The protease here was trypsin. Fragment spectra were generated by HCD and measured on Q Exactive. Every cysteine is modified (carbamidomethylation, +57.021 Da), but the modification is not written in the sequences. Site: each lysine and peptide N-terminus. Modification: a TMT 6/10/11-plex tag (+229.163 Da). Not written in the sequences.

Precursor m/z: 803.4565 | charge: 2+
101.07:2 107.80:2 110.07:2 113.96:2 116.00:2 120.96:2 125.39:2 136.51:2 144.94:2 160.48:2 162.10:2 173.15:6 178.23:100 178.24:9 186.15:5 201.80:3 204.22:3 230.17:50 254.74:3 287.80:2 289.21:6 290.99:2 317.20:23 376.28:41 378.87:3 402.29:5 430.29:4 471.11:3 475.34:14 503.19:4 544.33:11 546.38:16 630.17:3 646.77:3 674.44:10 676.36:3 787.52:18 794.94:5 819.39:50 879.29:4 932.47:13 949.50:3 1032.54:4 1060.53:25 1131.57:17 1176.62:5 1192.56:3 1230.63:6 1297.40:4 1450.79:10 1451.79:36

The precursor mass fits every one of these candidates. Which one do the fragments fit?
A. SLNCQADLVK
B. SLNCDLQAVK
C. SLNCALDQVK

B, i.e. SLNCDLQAVK. For the b and y ions, the match counts are 8 for A, 14 for B and 8 for C.

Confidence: 99%
Identified fragments:
101.07: immonium Q
230.17: intact tag
289.21: a1
317.20: b1
376.28: y1
402.29: a2
430.29: b2
475.34: y2
503.19: int(LNCD)
544.33: b3
546.38: y3
674.44: y4
787.52: y5
794.94: parent-NH3 2+
819.39: b5
932.47: b6
1032.54: a7
1060.53: b7
1131.57: b8
1176.62: y8
1230.63: b9